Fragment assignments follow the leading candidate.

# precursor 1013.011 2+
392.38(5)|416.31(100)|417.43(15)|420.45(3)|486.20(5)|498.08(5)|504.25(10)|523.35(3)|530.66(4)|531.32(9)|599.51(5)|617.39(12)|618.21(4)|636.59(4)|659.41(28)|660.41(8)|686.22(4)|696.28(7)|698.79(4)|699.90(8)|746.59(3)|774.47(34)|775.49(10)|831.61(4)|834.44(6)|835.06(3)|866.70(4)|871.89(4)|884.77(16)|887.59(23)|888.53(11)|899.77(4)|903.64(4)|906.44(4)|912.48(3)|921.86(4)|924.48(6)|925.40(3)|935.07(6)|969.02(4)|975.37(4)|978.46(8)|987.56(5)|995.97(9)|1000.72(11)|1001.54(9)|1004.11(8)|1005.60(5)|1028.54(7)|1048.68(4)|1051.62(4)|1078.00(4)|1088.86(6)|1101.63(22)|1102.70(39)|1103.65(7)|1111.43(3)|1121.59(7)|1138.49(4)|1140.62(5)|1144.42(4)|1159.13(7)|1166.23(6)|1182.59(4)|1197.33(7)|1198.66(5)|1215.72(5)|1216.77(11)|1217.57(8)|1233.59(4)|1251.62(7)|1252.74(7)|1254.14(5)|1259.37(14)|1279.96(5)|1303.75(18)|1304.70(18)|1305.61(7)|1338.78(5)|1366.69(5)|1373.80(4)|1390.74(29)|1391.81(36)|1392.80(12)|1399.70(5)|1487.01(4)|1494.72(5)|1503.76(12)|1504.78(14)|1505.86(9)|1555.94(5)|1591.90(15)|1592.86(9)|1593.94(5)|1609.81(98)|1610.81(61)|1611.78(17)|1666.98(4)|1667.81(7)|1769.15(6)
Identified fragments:
y4	416.31
y4+i	417.43
b5-H2O	504.25
y5	531.32
b6-H2O	617.39
b6-H2O+i	618.21
y6	659.41
y6+i	660.41
y7	774.47
y7+i	775.49
y16(2+)	884.77
y8	887.59
y8+i	888.53
b9-H2O	906.44
b9	924.48
b9+i	925.40
y9	1000.72
y9+i	1001.54
precursor-H2O(2+)	1004.11
y10	1101.63
y11-H2O	1198.66
y11	1216.77
y12	1303.75
y12+i	1304.70
a13	1338.78
b13	1366.69
y13-NH3	1373.80
y13	1390.74
y14	1503.76
b15-H2O	1591.90
b15	1609.81
b15+i	1610.81
y15	1666.98
Possible identities: {"GTVTYISSDTLLDKDPSGR": "confident, 99%"}
Molecular formula: C86H141N23O33
Monoisotopic mass: 2024.0062 Da
Intensity explained: 58%
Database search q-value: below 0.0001
Measured neutral mass: 2024.007 Da
Residues the ladder does not order: G1-V3, P16-R19

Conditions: Species listed for the study: Bathymodiolus thermophilus and Bathymodiolus azoricus. Experimental condition: material: gill tissue. Peptides were produced with trypsin as the protease. Fragment tolerance: 0.5 m/z.